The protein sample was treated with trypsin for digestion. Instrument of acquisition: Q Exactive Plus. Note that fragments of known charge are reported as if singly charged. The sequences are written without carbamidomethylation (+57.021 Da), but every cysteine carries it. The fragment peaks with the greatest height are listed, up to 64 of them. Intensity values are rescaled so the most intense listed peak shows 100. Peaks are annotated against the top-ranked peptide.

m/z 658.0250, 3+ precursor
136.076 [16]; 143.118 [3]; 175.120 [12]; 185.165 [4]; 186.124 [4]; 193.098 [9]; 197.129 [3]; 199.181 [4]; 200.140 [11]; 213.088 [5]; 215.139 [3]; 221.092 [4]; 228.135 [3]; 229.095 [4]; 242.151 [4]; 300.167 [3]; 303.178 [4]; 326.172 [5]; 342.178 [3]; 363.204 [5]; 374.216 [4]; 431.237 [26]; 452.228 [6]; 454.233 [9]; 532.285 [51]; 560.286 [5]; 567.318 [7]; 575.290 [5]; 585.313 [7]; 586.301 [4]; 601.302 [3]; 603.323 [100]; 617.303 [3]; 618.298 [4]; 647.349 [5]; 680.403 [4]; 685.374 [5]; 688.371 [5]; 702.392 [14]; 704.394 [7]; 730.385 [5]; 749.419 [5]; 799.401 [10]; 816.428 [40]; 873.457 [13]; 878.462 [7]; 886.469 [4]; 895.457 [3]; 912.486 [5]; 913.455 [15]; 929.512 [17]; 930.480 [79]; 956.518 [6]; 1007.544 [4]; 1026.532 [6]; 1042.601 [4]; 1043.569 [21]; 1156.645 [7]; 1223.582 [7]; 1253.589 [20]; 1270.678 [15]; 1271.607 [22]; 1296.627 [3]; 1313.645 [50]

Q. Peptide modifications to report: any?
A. None.

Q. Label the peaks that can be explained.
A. immonium Y 136.076, y1 175.120, b2 200.140, internal PD 213.088, internal IGG 228.135, internal GGN 229.095, internal LQ 242.151, y3 303.178, internal PDL 326.172, internal IGGN 342.178, b3 363.204, y4 374.216, y5 431.237, internal PDLQ 454.233, y6 532.285, internal PDLQI 567.318, b5 575.290, y7-H2O 585.313, y7-NH3 586.301, y7 603.323, internal PDLQII 680.403, b13^2+ 685.374, b6 688.371, y8 702.392, b7-NH3 799.401, b7 816.428, y10 873.457, y18-NH3^2+ 878.462, b8-NH3 912.486, y11-NH3 913.455, b8 929.512, y11 930.480, y12-NH3 1026.532, b9 1042.601, y12 1043.569, b11 1156.645, b12 1270.678

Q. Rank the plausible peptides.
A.
1. AKYPDLQIIGGNVATGAGAR 99%

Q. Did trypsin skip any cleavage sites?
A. missed=1; after K2.

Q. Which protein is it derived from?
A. Inosine-5'-monophosphate dehydrogenase (guaB, A0A330EP11), residues 266 to 285.